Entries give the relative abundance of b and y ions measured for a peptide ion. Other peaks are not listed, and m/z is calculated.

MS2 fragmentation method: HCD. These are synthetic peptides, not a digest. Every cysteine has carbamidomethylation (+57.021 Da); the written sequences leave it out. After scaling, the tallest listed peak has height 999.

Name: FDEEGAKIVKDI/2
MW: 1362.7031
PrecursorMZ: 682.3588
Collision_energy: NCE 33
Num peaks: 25
132.102 80 y1
247.129 390 y2
263.103 999 b2
375.224 569 y3
392.145 400 b3
474.292 180 y4
486.790 60 y9^2+
521.188 100 b4
551.311 190 y10^2+
578.209 40 b5
587.376 90 y5
608.825 190 y11^2+
616.812 330 b11^2+
649.246 140 b6
715.471 170 y6
777.341 150 b7
786.508 70 y7
843.530 390 y8
890.425 450 b8
972.572 180 y9
989.494 440 b9
1101.615 200 y10
1117.589 50 b10
1216.642 160 y11
1232.616 50 b11

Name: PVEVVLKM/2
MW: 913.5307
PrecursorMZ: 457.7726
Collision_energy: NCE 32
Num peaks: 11
150.058 310 y1
197.128 589 b2
278.153 659 y2
326.171 769 b3
391.237 240 y3
425.239 999 b4
490.306 80 y4
524.308 470 b5
637.392 90 b6
718.417 350 y6
817.485 140 y7

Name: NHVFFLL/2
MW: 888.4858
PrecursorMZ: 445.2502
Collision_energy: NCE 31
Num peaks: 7
132.102 659 y1
245.186 140 y2
252.109 819 b2
351.178 999 b3
498.246 939 b4
645.314 589 b5
758.398 50 b6

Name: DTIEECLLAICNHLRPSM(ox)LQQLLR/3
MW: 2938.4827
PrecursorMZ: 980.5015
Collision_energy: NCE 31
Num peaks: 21
175.119 365 y1
217.082 768 b2
288.203 38 y2
330.166 346 b3
459.209 538 b4
588.251 269 b5
629.358 115 y10^2+
685.900 58 y11^2+
748.282 135 b6
754.430 115 y12^2+
811.451 135 y13^2+
861.366 154 b7
891.467 538 y14^2+
917.524 211 y7
948.009 519 y15^2+
983.527 999 y16^2+
1040.069 596 y17^2+
1096.611 346 y18^2+
1101.609 173 y9
1241.148 269 y20^2+
1305.669 250 y21^2+

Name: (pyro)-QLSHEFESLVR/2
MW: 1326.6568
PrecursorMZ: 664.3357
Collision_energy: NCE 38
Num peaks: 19
175.119 529 y1
225.123 40 b2
274.187 80 y2
312.155 50 b3
387.271 70 y3
449.214 519 b4
474.303 410 y4
508.762 270 y8^2+
552.278 60 y9^2+
578.257 380 b5
603.346 310 y5
725.325 110 b6
750.414 999 y6
854.368 90 b7
879.457 999 y7
941.400 70 b8
1016.516 100 y8
1054.484 10 b9
1103.548 40 y9

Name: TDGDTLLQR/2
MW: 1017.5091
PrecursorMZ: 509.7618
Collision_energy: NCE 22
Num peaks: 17
175.119 120 y1
217.082 739 b2
274.103 100 b3
303.178 210 y2
389.130 200 b4
401.725 20 y7^2+
416.262 350 y3
459.238 50 y8^2+
490.178 70 b5
529.346 260 y4
603.262 90 b6
630.393 360 y5
716.346 40 b7
745.420 120 y6
802.442 999 y7
844.405 20 b8
917.469 140 y8

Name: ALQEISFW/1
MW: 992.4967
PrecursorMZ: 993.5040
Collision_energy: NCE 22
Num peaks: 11
185.128 20 b2
313.187 130 b3
352.166 60 y2
439.198 20 y3
442.230 909 b4
552.282 140 y4
555.314 999 b5
642.346 619 b6
681.324 90 y5
789.414 480 b7
809.383 100 y6

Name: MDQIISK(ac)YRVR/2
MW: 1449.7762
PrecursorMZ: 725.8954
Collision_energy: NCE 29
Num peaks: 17
175.119 80 y1
247.075 10 b2
274.187 20 y2
375.133 150 b3
425.748 10 y6^2+
482.290 20 y7^2+
488.217 70 b4
538.832 20 y8^2+
593.352 10 y4
601.301 20 b5
602.862 999 y9^2+
660.375 40 y10^2+
850.489 50 y6
963.573 50 y7
1076.657 10 y8
1177.603 20 b9
1276.672 40 b10

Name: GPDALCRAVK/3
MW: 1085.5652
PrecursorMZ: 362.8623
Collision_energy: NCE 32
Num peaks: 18
147.113 749 y1
155.081 480 b2
246.181 110 y2
270.108 200 b3
317.179 130 y5^2+
317.218 70 y3
341.146 30 b4
373.721 500 y6^2+
385.684 20 b7^2+
409.239 549 y7^2+
466.753 769 y8^2+
473.319 140 y4
515.279 20 y9^2+
633.350 999 y5
746.434 529 y6
770.361 20 b7
817.471 60 y7
932.498 40 y8

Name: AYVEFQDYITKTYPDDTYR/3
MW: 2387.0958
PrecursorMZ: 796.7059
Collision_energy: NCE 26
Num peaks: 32
175.119 20 y1
235.108 739 b2
334.176 220 b3
383.672 210 y6^2+
439.230 70 y3
463.219 110 b4
465.204 20 y7^2+
554.257 70 y4
579.775 50 y9^2+
610.287 40 b5
630.299 80 y10^2+
669.284 30 y5
686.841 50 y11^2+
730.359 30 b12^2+
738.346 20 b6
766.337 739 y6
768.372 140 y12^2+
825.886 140 y13^2+
853.373 20 b7
889.915 270 y14^2+
929.400 140 y7
963.449 649 y15^2+
1016.436 20 b8
1027.971 999 y16^2+
1030.448 140 y8
1077.505 849 y17^2+
1129.520 30 b9
1158.543 30 y9
1159.037 20 y18^2+
1259.590 70 y10
1372.674 20 y11
1459.710 20 b12

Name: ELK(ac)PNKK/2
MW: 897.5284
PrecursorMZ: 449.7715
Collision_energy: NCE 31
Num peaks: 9
147.113 350 y1
243.134 769 b2
328.708 170 y5^2+
376.719 20 b6^2+
385.250 340 y6^2+
413.239 529 b3
486.303 529 y4
656.409 999 y5
752.430 270 b6